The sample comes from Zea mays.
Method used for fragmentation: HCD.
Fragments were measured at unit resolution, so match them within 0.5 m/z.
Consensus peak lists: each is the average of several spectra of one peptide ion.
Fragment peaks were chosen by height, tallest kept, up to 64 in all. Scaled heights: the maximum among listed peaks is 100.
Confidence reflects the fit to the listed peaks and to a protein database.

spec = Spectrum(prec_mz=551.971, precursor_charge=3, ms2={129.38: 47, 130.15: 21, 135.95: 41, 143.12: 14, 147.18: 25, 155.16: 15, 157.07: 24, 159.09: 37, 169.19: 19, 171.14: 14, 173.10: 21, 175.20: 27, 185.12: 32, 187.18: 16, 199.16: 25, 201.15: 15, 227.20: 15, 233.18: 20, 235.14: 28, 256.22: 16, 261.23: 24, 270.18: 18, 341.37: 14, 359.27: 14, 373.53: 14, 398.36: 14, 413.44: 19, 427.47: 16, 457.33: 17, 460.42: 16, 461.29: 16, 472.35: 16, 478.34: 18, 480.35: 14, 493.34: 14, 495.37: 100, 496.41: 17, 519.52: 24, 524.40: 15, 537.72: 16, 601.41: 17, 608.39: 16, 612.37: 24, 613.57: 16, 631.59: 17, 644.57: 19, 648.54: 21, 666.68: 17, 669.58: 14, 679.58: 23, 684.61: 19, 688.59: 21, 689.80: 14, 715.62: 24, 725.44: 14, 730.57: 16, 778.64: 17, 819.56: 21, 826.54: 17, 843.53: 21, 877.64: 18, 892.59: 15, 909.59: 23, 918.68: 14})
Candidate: VSSLATSVMVAIPHNK
P(correct): 99%
Other candidates: none
Formula: C72H124N20O22S
Calculated mass: 1652.8920 Da
Matched intensity: 29%
Peak labels:
y1 147.18
a2 159.09
b2-H2O 169.19
b2 187.18
b3-H2O 256.22
y2 261.23
b8++ 373.53
y3 398.36
y4-NH3 478.34
y4 495.37
y4 M+1 496.41
y5 608.39
y6 679.58
b14-H2O++ 688.59
y8 909.59